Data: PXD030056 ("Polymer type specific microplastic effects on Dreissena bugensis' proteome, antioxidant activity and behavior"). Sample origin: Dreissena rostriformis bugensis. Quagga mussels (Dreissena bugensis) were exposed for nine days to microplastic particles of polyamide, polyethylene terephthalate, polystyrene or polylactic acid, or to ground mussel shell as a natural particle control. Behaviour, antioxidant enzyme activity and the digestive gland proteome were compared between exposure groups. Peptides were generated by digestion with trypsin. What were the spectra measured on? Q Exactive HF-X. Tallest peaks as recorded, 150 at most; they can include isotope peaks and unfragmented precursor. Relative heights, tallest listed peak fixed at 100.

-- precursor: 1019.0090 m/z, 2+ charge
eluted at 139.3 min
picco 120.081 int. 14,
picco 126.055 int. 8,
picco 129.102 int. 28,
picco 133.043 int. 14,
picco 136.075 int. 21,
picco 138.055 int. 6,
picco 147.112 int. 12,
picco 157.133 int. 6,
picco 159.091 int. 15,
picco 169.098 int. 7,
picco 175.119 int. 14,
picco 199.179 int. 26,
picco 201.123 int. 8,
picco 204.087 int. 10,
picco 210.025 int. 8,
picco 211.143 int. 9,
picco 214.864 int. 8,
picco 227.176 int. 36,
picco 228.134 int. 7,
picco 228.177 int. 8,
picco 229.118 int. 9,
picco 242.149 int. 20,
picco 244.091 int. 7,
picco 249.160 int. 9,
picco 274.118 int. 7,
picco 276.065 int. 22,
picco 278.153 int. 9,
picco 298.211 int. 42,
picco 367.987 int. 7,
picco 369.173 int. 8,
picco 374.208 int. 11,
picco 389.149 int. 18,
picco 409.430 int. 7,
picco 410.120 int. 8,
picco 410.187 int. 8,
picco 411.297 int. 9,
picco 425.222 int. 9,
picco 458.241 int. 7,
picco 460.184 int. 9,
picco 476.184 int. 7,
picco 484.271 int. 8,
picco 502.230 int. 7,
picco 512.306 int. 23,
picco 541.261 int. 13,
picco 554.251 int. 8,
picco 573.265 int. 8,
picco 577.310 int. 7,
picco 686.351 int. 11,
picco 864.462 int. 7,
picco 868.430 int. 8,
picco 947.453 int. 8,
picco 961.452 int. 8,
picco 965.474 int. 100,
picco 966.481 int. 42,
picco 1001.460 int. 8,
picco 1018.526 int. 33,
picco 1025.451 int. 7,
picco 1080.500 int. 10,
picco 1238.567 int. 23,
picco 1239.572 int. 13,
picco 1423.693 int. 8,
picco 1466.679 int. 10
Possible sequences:
- LIALC[Carbamidomethyl]DISADPGGSIEFMK, 99%
Modified residues: carbamidomethylation on C5; Matched intensity: 61%; Cleavages seen: 12 of 18; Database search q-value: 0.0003; Stretches of unproven order: S8-A9, G12-E16
Interpreted peaks:
ion	m/z
immonium F	120.081
y1-H2O	129.102
immonium C(cam)	133.043
y1	147.112
a2	199.179
int(IS)	201.123
b2	227.176
b2 M+1	228.177
int(DI)	229.118
int(C[Carbamidomethyl]D)	276.065
y2	278.153
b3	298.211
int(LC[Carbamidomethyl]D)	389.149
b4	411.297
y3	425.222
int(IALC[Carbamidomethyl])	458.241
int(ALC[Carbamidomethyl]D)	460.184
int(LC[Carbamidomethyl]DI)	502.230
int(PGGSIE)	541.261
b6	686.351
y8	868.430
y9-H2O	947.453
y9	965.474
y9 M+1	966.481
y10	1080.500
y12	1238.567
y12 M+1	1239.572
y14	1466.679